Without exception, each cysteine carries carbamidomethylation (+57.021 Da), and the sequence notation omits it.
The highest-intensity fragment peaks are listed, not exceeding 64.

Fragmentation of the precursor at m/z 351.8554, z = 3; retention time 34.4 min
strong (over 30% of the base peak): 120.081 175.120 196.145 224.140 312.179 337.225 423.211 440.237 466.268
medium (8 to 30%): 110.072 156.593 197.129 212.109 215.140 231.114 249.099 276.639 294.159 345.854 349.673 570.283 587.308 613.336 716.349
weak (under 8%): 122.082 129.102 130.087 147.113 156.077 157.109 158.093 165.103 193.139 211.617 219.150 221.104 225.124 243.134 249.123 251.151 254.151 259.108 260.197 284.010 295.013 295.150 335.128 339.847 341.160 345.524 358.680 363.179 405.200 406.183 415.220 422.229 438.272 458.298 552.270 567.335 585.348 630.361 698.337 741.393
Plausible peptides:
1) (-17.03)-QLIEFQHR	secure
Chemical formula: C48H72N14O13
Monoisotopic mass: 1052.5403 Da
Precursor error: +3.8 ppm
Share of listed intensity explained: 54%
Bond coverage: 6 of 7
Protein's organism: Homo sapiens
Order not fixed by the main ion series: Q1-L2
Peak identities:
110.072: imm(H)
120.081: imm(F)
156.593: y2^2
157.109: y1-H2O
158.093: y1-NH3
175.120: y1
197.129: a2
212.109: y3-NH3^2
215.140: int. IE-CO
225.124: b2
243.134: int. IE
294.159: y4^2
295.150: y2-NH3
312.179: y2
345.854: prec-H2O^3
349.673: y5-H2O^2
358.680: y5^2
415.220: y6^2
422.229: y3-H2O
423.211: y3-NH3
440.237: y3
570.283: y4-NH3
587.308: y4
698.337: y5-H2O
716.349: y5

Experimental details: Organism of origin: Homo sapiens. Peptides were produced with trypsin as the protease. MS2 fragmentation method: HCD.